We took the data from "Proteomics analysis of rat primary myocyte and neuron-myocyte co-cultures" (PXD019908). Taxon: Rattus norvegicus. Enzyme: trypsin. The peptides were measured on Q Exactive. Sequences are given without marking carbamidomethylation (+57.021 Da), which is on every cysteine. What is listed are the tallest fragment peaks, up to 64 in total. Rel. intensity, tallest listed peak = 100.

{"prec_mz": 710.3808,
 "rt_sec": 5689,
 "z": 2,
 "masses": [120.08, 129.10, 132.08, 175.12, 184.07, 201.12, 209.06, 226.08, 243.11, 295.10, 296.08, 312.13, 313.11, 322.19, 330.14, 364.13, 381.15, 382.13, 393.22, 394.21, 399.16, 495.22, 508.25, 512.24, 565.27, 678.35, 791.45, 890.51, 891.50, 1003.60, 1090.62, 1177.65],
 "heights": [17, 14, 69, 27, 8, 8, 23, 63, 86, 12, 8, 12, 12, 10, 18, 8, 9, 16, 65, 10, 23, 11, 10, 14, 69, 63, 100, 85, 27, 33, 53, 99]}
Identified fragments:
175.12  y1 +R
322.19  y2 +F
393.22  y3 +A
508.25  y4 +D
565.27  y5 +G
678.35  y6 +I
791.45  y7 +L
890.51  y8 +V
1003.60  y9 +L
1090.62  y10 +S
1177.65  y11 +S
243.11  b2 +NQ
330.14  b3 +S
226.08  b2-NH3
312.13  b3-H2O
313.11  b3-NH3
399.16  b4-H2O
512.24  b5-H2O
201.12  internal-SL
120.08  immonium F
Ranked matches:
1) NQSSLVLIGDAFR (prob. 99%)
Error: -3.3 ppm
Bond coverage: 11 of 12
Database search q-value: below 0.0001
Source protein: Myomesin 2 (Myom2, A0A8I6AC90)
Location: 1158-1170
Taxon: Rattus norvegicus
Residues whose order the peaks leave open: N1-Q2